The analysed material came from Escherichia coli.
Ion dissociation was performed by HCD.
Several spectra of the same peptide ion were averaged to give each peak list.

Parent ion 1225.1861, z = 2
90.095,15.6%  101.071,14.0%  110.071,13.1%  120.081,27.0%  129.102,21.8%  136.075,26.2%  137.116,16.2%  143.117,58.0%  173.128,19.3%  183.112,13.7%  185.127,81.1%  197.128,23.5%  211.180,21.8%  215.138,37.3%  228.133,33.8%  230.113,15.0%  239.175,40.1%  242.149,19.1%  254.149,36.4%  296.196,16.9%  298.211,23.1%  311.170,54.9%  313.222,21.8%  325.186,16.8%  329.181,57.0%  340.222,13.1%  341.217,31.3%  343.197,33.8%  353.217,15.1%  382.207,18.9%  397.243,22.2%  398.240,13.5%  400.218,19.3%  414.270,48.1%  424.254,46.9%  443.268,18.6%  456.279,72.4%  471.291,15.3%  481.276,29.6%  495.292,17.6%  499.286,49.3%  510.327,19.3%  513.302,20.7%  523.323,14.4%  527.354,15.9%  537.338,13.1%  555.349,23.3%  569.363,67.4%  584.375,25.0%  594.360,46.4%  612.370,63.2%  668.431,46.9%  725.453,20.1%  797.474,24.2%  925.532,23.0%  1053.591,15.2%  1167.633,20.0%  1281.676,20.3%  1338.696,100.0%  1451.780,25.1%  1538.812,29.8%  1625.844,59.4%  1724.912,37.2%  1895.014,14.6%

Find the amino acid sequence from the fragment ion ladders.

For the precursor at m/z 1225.1861 in charge state 2+, the neutral mass is 2448.358 Da.

y series (read from the C-terminus; start 19.018, water plus a proton):
y1 185.127: +166.109 = R(+10.01)
y2 298.211: +113.084 = L/I
y4 456.279: +158.068 = a gap consistent with A + S, or G + T
y5 569.363: +113.084 = L/I
y6 668.431: +99.068 = V
y7 797.474: +129.043 = E
y8 925.532: +128.058 = Q
y9 1053.591: +128.059 = Q
y10 1167.633: +114.042 = N
y11 1281.676: +114.043 = N
y12 1338.696: +57.020 = G
y13 1451.780: +113.084 = L/I
y14 1538.812: +87.032 = S
y15 1625.844: +87.032 = S
y16 1724.912: +99.068 = V
y18 1895.014: +170.102 = a gap consistent with A + V, or G + L/I
Remainder from the last y ion to MH+: 554.35 = an unresolved gap

Start at 1.007 (a proton) and follow the b series from the N-terminus:
b ion 555.349: +554.342 = an unresolved gap
b ion 612.370: +57.021 = G
b ion 725.453: +113.083 = L/I

That gives [554.342]GLVSSLGNNQQEVL[158.068]LR(+10); these steps do not settle the rest. L stands for leucine or isoleucine, which have the same mass.

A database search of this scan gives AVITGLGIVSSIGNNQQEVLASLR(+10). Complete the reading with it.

AVITGL accounts for the 554.342 gap (calc. 554.343).
AS accounts for the 158.068 gap (calc. 158.069).
Calculated mass 2448.358 Da; observed 2448.358 Da.

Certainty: 99%
Explained peaks: 185.127 = y1, 298.211 = y2, 456.279 = y4, 569.363 = y5, 668.431 = y6, 797.474 = y7, 925.532 = y8, 1053.591 = y9, 1167.633 = y10, 1281.676 = y11, 1338.696 = y12, 1451.780 = y13, 1538.812 = y14, 1625.844 = y15, 1724.912 = y16, 1895.014 = y18, 555.349 = b6, 612.370 = b7, 725.453 = b8, 424.254 = b5-H2O, 537.338 = b6-H2O, 594.360 = b7-H2O, 143.117 = a2, 527.354 = a6, 584.375 = a7, 197.128 = internal IT-H2O, 215.138 = internal IT, 228.133 = internal GLG, 329.181 = internal TGLG, 341.217 = internal GLGI, 101.071 = imm Q